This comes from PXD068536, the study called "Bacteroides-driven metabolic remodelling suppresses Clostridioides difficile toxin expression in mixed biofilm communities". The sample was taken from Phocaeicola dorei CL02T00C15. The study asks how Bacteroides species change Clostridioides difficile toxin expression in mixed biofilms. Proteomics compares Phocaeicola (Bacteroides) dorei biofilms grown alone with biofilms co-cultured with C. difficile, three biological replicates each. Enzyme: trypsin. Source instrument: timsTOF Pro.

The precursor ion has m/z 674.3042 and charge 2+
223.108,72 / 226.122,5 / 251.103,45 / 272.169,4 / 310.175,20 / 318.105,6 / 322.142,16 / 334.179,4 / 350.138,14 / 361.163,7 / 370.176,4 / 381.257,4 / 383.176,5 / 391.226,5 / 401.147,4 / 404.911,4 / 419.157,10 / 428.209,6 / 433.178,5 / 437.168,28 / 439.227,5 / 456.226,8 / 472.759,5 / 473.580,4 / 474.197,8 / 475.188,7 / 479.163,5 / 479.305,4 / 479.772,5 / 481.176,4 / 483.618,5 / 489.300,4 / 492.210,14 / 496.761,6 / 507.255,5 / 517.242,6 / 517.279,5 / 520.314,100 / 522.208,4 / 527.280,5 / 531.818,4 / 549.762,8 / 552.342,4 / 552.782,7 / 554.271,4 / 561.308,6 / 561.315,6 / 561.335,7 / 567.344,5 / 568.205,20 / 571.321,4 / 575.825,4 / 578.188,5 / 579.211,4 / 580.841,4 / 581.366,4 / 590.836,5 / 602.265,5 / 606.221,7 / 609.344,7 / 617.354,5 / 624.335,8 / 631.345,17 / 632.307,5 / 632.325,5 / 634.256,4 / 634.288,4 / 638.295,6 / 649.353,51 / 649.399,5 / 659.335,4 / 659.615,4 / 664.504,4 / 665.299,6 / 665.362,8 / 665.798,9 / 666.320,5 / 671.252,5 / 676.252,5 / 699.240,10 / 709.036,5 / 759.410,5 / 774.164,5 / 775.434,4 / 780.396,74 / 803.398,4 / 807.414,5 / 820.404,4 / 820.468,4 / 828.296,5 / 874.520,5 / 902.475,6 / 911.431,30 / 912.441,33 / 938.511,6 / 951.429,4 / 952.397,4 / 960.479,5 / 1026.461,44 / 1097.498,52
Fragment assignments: 310.175 = y2 +YK; 520.314 = y4 +PI; 649.353 = y5 +E; 780.396 = y6 +M; 911.431 = y7 +M; 456.226 = y7^2; 1026.461 = y8 +D; 1097.498 = y9 +A; 251.103 = b2 +SY; 322.142 = b3 +A; 437.168 = b4 +D; 568.205 = b5 +M; 699.240 = b6 +M; 828.296 = b7 +E; 631.345 = y5-H2O; 632.325 = y5-NH3; 419.157 = b4-H2O; 223.108 = a2; 671.252 = a6; 665.299 = prec-H2O^2; 665.798 = prec-NH3^2; 481.176 = int(YADM); 912.441 = y7 13C
Likeliest peptide: SYADMMEPIYK, probability 99%
Calculated monoisotopic mass: 1346.5887 Da | Matched intensity: 62% | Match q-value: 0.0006 | Neutral mass: 1346.594 Da | Stretches of unproven order: S1-Y2, P8-I9, Y10-K11